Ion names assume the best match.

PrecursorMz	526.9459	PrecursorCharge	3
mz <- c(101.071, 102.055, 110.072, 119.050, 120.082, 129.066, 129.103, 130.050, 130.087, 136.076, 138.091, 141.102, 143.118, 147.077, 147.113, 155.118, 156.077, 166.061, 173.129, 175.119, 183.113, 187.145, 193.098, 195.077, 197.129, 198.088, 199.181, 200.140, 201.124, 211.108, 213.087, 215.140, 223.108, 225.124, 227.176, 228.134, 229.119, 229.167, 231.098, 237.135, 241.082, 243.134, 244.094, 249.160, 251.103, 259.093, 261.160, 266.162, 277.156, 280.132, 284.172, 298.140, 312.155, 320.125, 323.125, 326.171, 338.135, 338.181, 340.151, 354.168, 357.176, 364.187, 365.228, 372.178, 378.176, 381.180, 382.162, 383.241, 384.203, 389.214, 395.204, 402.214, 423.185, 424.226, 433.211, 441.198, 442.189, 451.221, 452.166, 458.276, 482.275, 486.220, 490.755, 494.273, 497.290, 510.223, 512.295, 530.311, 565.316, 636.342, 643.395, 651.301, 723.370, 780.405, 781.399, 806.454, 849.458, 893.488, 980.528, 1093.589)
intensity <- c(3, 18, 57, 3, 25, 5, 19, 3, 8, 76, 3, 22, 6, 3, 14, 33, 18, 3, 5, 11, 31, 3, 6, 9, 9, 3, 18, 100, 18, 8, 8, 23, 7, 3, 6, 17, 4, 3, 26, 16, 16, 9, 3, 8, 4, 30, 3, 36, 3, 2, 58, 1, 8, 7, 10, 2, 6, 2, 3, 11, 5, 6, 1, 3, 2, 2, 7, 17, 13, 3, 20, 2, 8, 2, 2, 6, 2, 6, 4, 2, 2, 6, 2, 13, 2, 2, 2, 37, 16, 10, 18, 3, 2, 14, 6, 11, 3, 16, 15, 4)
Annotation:
y1	147.113
y2	284.172
y3	383.241
y4	530.311
y5	643.395
y6	806.454
y7	893.488
y8	980.528
y9	1093.589
b2	228.134
b3	357.176
b4	486.220
y1-H2O	129.103
y1-NH3	130.087
y2-H2O	266.162
y3-H2O	365.228
y4-H2O	512.295
b2-NH3	211.108
b3-NH3	340.151
a2	200.140
int(LS-CO)	173.129
int(LS-H2O)	183.113
int(LS)	201.124
int(IE-CO)	215.140
int(SY-CO)	223.108
int(IE-H2O)	225.124
int(EE-CO)	231.098
int(VH)	237.135
int(EE-H2O)	241.082
int(IE)	243.134
int(YI-CO)	249.160
int(SY)	251.103
int(EE)	259.093
int(IF)	261.160
int(YI)	277.156
int(SSY-H2O)	320.125
int(SSY)	338.135
int(IEE-H2O)	354.168
int(SYI)	364.187
int(IEE)	372.178
int(FVH)	384.203
int(YIF)	424.226
int(LSSY)	451.221
int(IFVH)	497.290
imm E	102.055
imm H	110.072
imm F	120.082
imm Y	136.076
Call: NIEELSSYIFVHK, 99%
Calculated mass: 1577.8090 Da | Mass error: +4.4 ppm | Explained intensity: 71% | Bonds covered: 11 of 12 | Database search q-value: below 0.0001 | Neutral mass: 1577.816 Da | Order not fixed by the main ion series: N1-I2

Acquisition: Experimental condition: material: cell pellet. Digested with trypsin. Instrument | Q Exactive.